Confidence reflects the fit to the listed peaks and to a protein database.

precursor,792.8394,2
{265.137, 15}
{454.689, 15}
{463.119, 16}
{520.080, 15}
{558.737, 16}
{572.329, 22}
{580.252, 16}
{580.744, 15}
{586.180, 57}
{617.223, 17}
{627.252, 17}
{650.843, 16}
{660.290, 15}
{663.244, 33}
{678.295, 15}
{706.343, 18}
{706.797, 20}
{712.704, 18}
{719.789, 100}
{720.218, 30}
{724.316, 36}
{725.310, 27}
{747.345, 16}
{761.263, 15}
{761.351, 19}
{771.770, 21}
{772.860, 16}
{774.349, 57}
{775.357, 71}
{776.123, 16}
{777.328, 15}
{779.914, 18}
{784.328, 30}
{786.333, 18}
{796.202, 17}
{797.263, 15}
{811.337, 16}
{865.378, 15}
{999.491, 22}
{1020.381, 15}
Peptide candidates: {"HC[Carbamidomethyl]C[Carbamidomethyl]QPKPPC[Carbamidomethyl]C[Carbamidomethyl]IK": "confident"}
Modifications: carbamidomethylation on C2, carbamidomethylation on C3, carbamidomethylation on C9 and carbamidomethylation on C10
Elemental formula: C64H105N21O18S4
Error: -11.8 ppm
Cleavages seen: 7 of 11
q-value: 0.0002
Precursor neutral mass: 1583.664 Da
Fragment annotation: 454.689 -> b7^2 | 580.252 -> y4 | 586.180 -> b4 | 660.290 -> y5-17 | 663.244 -> b10^2 | 719.789 -> b11^2 | 724.316 -> y11^2 | 774.349 -> y6 | 784.328 -> prec-17^2 | 811.337 -> b6 | 999.491 -> y8

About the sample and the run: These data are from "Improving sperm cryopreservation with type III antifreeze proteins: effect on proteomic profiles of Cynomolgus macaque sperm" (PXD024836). Protease for the digest: trypsin. What were the spectra measured on? timsTOF Pro.